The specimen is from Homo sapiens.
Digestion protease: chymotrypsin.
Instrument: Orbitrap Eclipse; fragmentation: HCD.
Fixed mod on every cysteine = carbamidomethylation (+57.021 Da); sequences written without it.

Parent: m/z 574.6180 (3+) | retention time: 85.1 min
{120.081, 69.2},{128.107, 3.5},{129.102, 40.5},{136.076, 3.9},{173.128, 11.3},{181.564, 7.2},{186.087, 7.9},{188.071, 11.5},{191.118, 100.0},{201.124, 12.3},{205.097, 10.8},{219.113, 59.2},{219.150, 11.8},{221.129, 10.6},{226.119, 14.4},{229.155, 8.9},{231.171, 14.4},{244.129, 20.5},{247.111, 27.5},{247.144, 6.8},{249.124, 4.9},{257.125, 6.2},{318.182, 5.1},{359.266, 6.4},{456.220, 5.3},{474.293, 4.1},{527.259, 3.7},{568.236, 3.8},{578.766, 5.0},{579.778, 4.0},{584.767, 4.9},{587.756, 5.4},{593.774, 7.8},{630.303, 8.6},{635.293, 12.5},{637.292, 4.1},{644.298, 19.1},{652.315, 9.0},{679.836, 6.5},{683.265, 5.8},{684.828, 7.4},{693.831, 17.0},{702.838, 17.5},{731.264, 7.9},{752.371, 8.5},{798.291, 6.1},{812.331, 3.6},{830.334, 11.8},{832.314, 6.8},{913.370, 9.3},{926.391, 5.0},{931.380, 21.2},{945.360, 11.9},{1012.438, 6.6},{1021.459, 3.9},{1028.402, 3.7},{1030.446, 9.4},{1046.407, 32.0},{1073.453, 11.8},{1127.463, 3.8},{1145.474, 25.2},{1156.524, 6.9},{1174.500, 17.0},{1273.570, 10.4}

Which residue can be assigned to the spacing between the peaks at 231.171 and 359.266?
The gap amounts to 128.095; the matching residue is lysine (K) at residue mass 128.095.

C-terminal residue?
Residue: valine (V).

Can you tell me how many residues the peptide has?
Residue count: 15.

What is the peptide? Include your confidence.
AFVTFDDHDTVDKIV [very high]

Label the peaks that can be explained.
imm. F	120.081
a2	191.118
b2	219.113
y2	231.171
b3	318.182
y3	359.266
y4	474.293
y11++	652.315
y12-H2O++	693.831
y12++	702.838
y13++	752.371

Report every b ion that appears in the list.
b2 and b3.

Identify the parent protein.
Heterogeneous nuclear ribonucleoprotein A3 (HNRNPA3, P51991), residues 170 to 184.

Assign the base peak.
The annotation at m/z 191.118 is a2, which stands for the first 2 residues (AF), charge 1+, minus CO.